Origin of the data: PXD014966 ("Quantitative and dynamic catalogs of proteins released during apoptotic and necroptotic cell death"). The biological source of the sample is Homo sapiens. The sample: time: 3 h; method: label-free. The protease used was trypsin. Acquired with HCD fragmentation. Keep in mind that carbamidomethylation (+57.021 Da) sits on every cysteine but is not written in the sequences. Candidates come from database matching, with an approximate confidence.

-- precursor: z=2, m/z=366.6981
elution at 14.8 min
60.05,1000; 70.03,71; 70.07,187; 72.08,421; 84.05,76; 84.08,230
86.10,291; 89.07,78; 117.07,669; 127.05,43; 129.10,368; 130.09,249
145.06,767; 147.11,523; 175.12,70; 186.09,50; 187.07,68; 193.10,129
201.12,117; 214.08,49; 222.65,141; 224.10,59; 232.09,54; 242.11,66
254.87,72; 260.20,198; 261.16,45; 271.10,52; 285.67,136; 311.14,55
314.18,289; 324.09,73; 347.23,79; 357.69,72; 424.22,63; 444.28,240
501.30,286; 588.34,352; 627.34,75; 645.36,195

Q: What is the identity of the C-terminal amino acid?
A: Lysine (K)

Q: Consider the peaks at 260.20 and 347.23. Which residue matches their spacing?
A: Peak-to-peak difference 87.03; matches serine (S), residue mass 87.03.

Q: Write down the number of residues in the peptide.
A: Peptide length = 8 residues.

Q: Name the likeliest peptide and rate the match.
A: SGSGPSLK (prob. 0.99)

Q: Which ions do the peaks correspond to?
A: a1 60.05; P immonium 70.07; K-NH3 immonium 84.08; L/I immonium 86.10; a2 117.07; b2-H2O 127.05; y1-H2O 129.10; y1-NH3 130.09; b2 145.06; y1 147.11; int(SL) 201.12; b3-H2O 214.08; y4++ 222.65; int(SGP-H2O) 224.10; b3 232.09; int(SGP) 242.11; y2 260.20; b4-H2O 271.10; y6-H2O++ 285.67; y7-H2O++ 314.18; y3 347.23; p-H2O++ 357.69; y4 444.28; y5 501.30; y6 588.34; y7-H2O 627.34; y7 645.36

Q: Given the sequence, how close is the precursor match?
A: Compared with the calculated m/z (366.6980), the error amounts to +0.4 ppm.

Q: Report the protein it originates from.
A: Leukosialin (SPN, P16150), residues 363 to 370.